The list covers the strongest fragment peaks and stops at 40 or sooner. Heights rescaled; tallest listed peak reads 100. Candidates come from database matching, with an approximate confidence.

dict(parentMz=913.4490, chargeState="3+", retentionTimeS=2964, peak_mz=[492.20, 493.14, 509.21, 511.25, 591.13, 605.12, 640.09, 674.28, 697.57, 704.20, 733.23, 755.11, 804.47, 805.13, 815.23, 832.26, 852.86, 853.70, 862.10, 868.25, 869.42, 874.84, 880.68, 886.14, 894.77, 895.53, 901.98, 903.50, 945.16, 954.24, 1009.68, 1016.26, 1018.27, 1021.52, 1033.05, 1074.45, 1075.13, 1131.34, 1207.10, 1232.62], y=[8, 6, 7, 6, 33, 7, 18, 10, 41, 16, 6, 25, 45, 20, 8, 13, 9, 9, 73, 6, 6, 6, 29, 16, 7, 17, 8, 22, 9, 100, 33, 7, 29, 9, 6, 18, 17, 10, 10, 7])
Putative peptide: VPEC(triox)NLQALDVDDRTPLHWAAAAGK 0.85; or something unlisted 0.15
Formula: C117H184N34O40S | Theoretical neutral mass: 2737.3130 Da | Error: +4.4 ppm | Matched intensity: 71% | Bond coverage: 12 of 24 | Order not fixed by the main ion series: P2-E3, C4-N5, A8-L9, V11-D12, R14-T15, P16-H18, W19-A22, A23-K25
Fragment matches:
511.25,y10^2+
591.13,b5
640.09,y12^2+
674.28,y7
697.57,y13^2+
704.20,b6
804.47,y15^2+
805.13,y22^3+
815.23,b7-17
832.26,b7
852.86,y16-18^2+
862.10,y16^2+
880.68,y24^3+
954.24,y18^2+
1016.26,b9
1018.27,y19^2+
1021.52,y10
1033.05,b18^2+
1074.45,y20^2+
1131.34,b10
1207.10,y22^2+
1232.62,b22^2+

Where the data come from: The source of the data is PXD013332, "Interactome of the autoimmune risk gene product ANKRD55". This sample is of Homo sapiens origin. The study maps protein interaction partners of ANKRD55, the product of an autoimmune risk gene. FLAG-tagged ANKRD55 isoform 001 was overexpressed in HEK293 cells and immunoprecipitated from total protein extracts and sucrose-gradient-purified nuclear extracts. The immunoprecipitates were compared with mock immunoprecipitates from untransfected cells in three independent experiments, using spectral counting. Conditions of this sample: strain: HEK293; material: cells; genotype: overexpression of FLAG-ANKRD55 isoform 001; extract: nuclear extract, FLAG immunoprecipitate; method: nanoLC-MS/MS, LTQ Orbitrap XL, DDA CID. Digestion enzyme: trypsin. Peptides were fragmented with CID. Low-resolution MS/MS; allow 0.5 m/z on fragment masses.